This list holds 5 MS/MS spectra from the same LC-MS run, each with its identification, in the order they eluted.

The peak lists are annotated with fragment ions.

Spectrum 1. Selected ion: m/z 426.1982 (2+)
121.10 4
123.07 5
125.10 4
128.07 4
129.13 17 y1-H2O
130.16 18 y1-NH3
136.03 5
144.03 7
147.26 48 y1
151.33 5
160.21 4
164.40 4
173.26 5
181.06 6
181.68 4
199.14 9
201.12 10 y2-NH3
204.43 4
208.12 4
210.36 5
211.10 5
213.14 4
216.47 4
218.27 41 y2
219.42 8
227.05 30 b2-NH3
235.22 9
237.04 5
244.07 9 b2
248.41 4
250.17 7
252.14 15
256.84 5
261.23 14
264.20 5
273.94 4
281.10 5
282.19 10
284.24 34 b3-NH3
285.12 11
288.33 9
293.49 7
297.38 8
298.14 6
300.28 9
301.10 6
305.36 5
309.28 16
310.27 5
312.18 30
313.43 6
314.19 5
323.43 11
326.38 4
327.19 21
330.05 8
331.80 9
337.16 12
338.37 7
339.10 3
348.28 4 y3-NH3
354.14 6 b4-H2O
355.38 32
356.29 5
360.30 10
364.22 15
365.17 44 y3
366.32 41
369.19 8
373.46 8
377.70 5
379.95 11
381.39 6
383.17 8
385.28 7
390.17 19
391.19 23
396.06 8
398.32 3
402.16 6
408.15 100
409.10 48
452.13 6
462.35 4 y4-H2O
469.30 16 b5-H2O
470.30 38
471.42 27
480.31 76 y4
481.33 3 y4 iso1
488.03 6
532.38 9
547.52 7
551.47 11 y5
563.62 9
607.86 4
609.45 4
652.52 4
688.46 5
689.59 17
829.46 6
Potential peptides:
* QDGADFAK [0.99]

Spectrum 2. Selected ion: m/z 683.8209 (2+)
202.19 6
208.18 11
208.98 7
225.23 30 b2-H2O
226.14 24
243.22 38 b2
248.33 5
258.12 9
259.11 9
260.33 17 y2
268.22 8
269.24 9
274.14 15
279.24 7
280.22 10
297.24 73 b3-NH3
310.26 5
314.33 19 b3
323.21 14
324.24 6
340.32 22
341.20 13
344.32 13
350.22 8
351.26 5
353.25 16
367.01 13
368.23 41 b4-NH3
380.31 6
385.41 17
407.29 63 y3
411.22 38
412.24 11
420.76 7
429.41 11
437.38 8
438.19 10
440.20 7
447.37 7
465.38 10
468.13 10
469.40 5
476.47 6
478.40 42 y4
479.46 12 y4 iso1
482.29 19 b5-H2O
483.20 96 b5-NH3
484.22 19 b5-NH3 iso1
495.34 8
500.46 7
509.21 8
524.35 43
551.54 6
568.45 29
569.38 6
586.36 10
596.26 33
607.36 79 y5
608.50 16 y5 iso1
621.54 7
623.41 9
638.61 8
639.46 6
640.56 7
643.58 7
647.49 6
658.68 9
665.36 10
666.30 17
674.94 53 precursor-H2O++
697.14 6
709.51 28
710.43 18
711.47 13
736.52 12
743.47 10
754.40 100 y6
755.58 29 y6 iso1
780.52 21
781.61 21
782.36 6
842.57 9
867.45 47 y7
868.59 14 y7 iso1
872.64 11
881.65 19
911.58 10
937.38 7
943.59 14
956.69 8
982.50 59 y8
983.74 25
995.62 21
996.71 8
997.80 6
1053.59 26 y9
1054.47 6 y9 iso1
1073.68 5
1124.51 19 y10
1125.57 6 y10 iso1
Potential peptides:
* QNAADIM[Oxidation]EAM[Oxidation]LK [0.99]

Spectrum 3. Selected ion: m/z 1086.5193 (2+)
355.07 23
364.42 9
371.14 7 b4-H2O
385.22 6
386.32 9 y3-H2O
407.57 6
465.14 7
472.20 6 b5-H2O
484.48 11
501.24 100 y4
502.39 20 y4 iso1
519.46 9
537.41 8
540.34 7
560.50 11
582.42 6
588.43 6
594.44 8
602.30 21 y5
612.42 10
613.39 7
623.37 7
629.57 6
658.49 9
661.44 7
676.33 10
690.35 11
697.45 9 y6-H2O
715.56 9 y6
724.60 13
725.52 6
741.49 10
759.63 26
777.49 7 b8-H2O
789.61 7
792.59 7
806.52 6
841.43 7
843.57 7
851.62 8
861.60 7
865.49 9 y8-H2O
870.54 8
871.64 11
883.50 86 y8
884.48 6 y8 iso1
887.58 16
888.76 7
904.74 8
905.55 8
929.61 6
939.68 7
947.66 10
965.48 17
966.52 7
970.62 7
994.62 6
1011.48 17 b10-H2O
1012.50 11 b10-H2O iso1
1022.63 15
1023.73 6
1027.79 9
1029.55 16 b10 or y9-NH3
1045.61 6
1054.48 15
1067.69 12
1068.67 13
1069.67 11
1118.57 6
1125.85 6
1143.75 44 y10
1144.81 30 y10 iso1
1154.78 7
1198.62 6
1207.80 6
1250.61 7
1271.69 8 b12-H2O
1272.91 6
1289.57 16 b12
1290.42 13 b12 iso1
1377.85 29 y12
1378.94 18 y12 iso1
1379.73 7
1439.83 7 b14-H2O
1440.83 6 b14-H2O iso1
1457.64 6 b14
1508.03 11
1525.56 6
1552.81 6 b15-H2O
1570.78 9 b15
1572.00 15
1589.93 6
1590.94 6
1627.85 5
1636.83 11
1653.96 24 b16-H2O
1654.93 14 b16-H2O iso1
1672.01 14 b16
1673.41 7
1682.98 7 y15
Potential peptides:
* ESTATGTM[Oxidation]PHPYPALTPEQK [0.90]

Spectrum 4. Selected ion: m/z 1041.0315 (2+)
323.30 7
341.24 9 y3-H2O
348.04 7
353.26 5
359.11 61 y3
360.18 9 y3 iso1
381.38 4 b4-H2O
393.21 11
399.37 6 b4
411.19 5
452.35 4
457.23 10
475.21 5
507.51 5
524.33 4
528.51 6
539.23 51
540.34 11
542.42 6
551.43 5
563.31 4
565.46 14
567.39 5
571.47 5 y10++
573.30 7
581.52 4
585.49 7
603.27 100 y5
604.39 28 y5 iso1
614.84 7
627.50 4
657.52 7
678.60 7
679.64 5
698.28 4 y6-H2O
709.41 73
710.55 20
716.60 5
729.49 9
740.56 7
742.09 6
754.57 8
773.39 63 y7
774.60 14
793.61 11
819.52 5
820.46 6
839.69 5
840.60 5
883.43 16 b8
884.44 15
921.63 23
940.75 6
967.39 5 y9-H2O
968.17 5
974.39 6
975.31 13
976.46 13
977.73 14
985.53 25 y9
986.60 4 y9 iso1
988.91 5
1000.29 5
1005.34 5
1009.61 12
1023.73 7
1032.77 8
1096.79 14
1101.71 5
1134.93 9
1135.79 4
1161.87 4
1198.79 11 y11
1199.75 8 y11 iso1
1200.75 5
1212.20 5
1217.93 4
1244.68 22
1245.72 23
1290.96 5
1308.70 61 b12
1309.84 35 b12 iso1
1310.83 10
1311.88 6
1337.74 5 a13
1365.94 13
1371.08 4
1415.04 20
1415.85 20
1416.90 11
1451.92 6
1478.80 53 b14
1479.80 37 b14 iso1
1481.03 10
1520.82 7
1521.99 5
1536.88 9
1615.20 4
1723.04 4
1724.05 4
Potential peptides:
* SVVLM[Oxidation]SHLGRPDGIPM[Oxidation]PDK [0.99]

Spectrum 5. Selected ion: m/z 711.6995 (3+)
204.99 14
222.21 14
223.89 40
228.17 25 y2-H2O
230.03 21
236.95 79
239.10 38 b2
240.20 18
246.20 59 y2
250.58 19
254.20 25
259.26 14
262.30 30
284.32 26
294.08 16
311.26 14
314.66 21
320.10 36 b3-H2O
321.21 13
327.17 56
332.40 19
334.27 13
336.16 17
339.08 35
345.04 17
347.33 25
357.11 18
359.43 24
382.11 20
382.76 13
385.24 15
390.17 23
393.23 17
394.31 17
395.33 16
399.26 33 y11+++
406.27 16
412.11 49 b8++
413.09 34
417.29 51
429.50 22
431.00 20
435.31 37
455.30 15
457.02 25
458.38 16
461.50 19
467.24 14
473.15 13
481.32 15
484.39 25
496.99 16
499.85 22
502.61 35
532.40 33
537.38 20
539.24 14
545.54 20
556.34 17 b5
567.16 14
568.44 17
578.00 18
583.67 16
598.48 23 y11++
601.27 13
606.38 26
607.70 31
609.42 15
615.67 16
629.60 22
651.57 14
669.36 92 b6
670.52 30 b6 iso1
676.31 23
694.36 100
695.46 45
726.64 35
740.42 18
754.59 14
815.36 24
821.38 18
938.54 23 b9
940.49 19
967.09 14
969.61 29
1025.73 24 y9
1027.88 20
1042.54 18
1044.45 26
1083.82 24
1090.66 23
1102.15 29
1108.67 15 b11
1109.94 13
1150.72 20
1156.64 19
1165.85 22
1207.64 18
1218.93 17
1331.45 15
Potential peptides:
* HTVAM[Oxidation]IPGDGIGPELM[Oxidation]VHVK [0.95]

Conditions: The specimen is from Mus musculus. Sperm lysed in RIPA with DTT; SDS-PAGE, lanes cut into 12 fractions, in-gel tryptic digestion; nanoAcquity LC on HSS-T3 C18 column coupled to LTQ Orbitrap Elite; label-free quantification. The proteins underwent trypsin digestion. The mass spectrometer used was LTQ Orbitrap Elite, with CID as the fragmentation method. The fragment scans are low resolution (about ±0.5 m/z).